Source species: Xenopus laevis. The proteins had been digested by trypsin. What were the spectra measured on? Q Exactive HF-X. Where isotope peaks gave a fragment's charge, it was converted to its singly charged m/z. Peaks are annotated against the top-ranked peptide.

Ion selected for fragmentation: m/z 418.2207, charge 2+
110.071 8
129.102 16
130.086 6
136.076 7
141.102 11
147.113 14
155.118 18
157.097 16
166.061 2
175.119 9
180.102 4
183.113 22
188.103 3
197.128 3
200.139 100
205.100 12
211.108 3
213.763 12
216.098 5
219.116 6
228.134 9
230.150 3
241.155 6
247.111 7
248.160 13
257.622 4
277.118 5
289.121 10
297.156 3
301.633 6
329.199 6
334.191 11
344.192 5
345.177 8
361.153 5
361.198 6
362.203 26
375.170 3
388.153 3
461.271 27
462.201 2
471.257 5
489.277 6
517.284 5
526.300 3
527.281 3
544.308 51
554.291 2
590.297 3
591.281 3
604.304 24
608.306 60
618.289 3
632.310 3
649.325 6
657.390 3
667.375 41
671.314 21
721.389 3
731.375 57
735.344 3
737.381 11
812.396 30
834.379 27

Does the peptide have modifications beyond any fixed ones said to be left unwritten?
Modified: yes (oxidation on M3).

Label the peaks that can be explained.
147.113 = y1, 248.160 = y2, 362.203 = y3, 461.271 = y4, 608.306 = y5, 721.389 = y6, 361.198 = y6++, 228.134 = b2, 375.170 = b3, 129.102 = y1-H2O, 130.086 = y1-NH3, 230.150 = y2-H2O, 344.192 = y3-H2O, 345.177 = y3-NH3, 544.308 = y5-CH4SO, 590.297 = y5-H2O, 591.281 = y5-NH3, 657.390 = y6-CH4SO, 329.199 = y6-CH4SO++, 211.108 = b2-NH3, 671.314 = b6-H2O, 200.139 = a2, 361.153 = internal M[+15.9949]VN, 462.201 = internal M[+15.9949]VNT

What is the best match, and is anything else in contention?
NIM[+15.9949]VNTK
Estimated confidence: 0.99

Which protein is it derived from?
Basement membrane-specific heparan sulfate proteoglycan core protein (hspg2.L, A0A8J0TCP3), residues 4460 to 4466 (other genes whose proteins hold it: 1).

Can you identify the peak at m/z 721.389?
That peak, m/z 721.389, is y6: the last 6 residues (IMVNTK), charge 1+.

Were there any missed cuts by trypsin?
It has none.

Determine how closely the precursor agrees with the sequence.
Theory gives m/z 418.2207; the error is then -0.1 ppm.